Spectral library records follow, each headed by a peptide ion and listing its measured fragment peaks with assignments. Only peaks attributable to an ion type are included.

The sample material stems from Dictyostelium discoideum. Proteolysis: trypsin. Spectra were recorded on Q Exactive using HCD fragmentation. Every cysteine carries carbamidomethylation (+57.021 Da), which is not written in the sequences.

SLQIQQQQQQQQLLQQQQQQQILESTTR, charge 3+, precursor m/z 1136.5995
242.150|23[int. LQ] 257.125|33[int. QQ] 276.167|8[y(2)] 329.184|56[b(3)] 370.209|20[int. QIQ] 377.215|24[y(3)]
385.183|33[int. QQQ] 442.268|22[b(4)] 464.249|92[y(4)] 498.270|15[int. QIQQ] 513.244|32[int. QQQQ] 570.324|17[b(5)]
593.290|72[y(5)] 698.384|16[b(6)] 706.374|100[y(6)] 809.424|14[b(7)-NH3] 819.457|45[y(7)] 826.456|9[b(7)]
947.514|47[y(8)] 954.499|14[b(8)] 1075.585|64[y(9)] 1082.555|17[b(9)] 1186.609|15[y(10)-NH3] 1203.637|56[y(10)]
1210.618|13[b(10)] 1314.661|16[y(11)-NH3] 1331.697|45[y(11)] 1332.696|49[y(11) M+1] 1442.726|17[y(12)-NH3] 1459.762|41[y(12)]
1570.790|17[y(13)-NH3] 1587.793|40[y(13)] 1715.882|31[y(14)] 1828.943|20[y(15)]
Certainty: 99%

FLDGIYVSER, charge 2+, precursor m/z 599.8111
84.046|2[immonium E-H2O] 86.097|48[immonium L/I] 112.088|2[immonium R-NH3] 120.081|100[immonium F] 136.077|9[immonium Y] 158.093|2[y(1)-NH3]
175.119|15[y(1)] 217.082|2[int. SE] 233.166|55[a(2)] 261.160|9[b(2)] 286.141|10[int. LDG] 374.167|2[y(3)-NH3]
376.191|3[b(3)] 391.195|6[y(3)] 433.211|3[b(4)] 490.261|6[y(4)] 653.326|30[y(5)] 766.408|5[y(6)]
823.434|24[y(7)] 920.449|2[y(8)-H2O] 938.461|43[y(8)]
Certainty: 99%